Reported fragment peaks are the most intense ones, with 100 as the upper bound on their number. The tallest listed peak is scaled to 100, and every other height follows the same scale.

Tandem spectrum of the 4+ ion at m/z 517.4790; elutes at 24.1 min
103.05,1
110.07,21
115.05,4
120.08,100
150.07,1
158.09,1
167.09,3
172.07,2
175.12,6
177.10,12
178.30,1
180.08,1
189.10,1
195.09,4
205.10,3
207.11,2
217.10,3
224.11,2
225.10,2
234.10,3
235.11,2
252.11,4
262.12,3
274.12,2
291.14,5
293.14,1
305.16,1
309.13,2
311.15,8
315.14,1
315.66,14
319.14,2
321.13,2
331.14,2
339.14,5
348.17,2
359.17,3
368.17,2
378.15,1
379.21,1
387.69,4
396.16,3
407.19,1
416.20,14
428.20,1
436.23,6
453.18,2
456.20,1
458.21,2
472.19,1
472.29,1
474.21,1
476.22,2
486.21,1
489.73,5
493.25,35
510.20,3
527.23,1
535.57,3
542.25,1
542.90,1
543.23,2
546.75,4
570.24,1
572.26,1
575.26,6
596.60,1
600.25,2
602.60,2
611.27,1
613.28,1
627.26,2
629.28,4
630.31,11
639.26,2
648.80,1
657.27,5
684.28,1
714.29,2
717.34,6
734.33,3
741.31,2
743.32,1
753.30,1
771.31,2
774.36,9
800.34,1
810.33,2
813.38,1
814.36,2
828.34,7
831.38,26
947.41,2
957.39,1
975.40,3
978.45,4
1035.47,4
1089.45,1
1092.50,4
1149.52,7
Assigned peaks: 175.12 [y1 +R], 379.21 [y3 +GF], 436.23 [y4 +G], 493.25 [y5 +G], 630.31 [y6 +H], 315.66 [y6 2+], 717.34 [y7 +S], 359.17 [y7 2+], 774.36 [y8 +G], 387.69 [y8 2+], 831.38 [y9 +G], 416.20 [y9 2+], 978.45 [y10 +F], 489.73 [y10 2+], 1035.47 [y11 +G], 1092.50 [y12 +G], 546.75 [y12 2+], 1149.52 [y13 +G], 575.26 [y13 2+], 648.80 [y14 2+ +F], 734.33 [y17 2+ +GGG], 535.57 [y18 3+ +H], 602.60 [y21 3+ +SGG], 115.05 [b2 +GG], 262.12 [b3 +F], 600.25 [b7], 657.27 [b8 +G], 714.29 [b9 +G], 771.31 [b10 +G], 975.40 [b12 +FG], 1089.45 [b14 +GG], 158.09 [y1-NH3], 305.16 [y2-NH3], 476.22 [y5-NH3], 613.28 [y6-NH3], 813.38 [y9-H2O], 814.36 [y9-NH3], 407.19 [y9-H2O 2+], 331.14 [b4-H2O], 639.26 [b8-H2O], 753.30 [b10-H2O], 957.39 [b12-H2O], 572.26 [a7], 629.28 [a8], 743.32 [a10], 947.41 [a12], 167.09 [GH-CO internal], 172.07 [GGG internal], 177.10 [GF-CO internal], 195.09 [GH internal], 205.10 [GF internal], 207.11 [FS-CO internal], 217.10 [FS-H2O internal], 225.10 [SH internal], 235.11 [FS internal], 252.11 [GGH internal], 309.13 [GGHG internal], 319.14 [GGGF internal], 339.14 [SGGH internal], 110.07 [imm(H)], 120.08 [imm(F)]
Top candidate: GGFSGGHGGGFGGGFGGSHGGGFR, confident, 99%
Chemical formula: C90H119N31O27
Matched intensity: 84%
Protein: Uncharacterized protein (O3P69_006056, A0AAW0U7Y3)
Residues: 373-396
Species: Scylla paramamosain
Order not shown by the fragments: S4-G6, G22-F23

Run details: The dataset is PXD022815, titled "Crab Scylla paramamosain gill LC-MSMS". In terms of species, the sample is from Scylla paramamosain. Digestion: trypsin. Data were collected with HCD fragmentation on Orbitrap Fusion Lumos.